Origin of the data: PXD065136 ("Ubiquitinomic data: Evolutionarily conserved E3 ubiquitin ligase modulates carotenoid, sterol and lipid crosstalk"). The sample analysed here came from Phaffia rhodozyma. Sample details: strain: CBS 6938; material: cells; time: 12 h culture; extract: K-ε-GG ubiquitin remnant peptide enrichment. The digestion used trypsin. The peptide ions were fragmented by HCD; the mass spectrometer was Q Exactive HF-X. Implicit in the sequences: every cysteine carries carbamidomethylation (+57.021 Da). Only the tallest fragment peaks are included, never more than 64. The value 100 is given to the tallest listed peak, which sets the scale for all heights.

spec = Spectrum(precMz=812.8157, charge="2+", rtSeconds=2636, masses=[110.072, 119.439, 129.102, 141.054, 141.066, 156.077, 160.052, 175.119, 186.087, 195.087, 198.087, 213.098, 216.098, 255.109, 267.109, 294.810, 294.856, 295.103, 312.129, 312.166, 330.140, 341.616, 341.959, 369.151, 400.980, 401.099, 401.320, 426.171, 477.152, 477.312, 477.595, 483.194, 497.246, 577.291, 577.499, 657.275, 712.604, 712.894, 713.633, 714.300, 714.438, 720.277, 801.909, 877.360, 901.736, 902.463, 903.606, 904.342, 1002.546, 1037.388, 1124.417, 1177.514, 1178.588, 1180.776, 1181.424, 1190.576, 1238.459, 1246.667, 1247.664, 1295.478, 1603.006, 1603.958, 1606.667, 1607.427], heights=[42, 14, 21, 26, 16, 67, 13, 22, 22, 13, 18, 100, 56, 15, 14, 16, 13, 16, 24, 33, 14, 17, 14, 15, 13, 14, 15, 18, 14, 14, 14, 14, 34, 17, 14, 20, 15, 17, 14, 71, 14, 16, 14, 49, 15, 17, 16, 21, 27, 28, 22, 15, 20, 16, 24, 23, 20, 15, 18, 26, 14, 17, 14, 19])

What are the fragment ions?
y1 156.077, y2 213.098, y3 312.166, y5 497.246, y6 657.275, y7 714.300, y8 877.360, y9 1037.388, y10 1124.417, y12 1238.459, y13 1295.478, y15²⁺ 720.277, b3 186.087, b5 330.140, y2-H2O 195.087, b5-H2O 312.129, b6-H2O 369.151, b7-H2O 426.171, b8-H2O 483.194, internal AGS-H2O 198.087, internal AGS 216.098, imm H 110.072

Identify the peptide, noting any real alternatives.
GGAGSGGGSCYGCGQVGH - firm

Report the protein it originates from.
Zinc knuckle domain protein (A0A0F7SHP6), residues 132 to 149.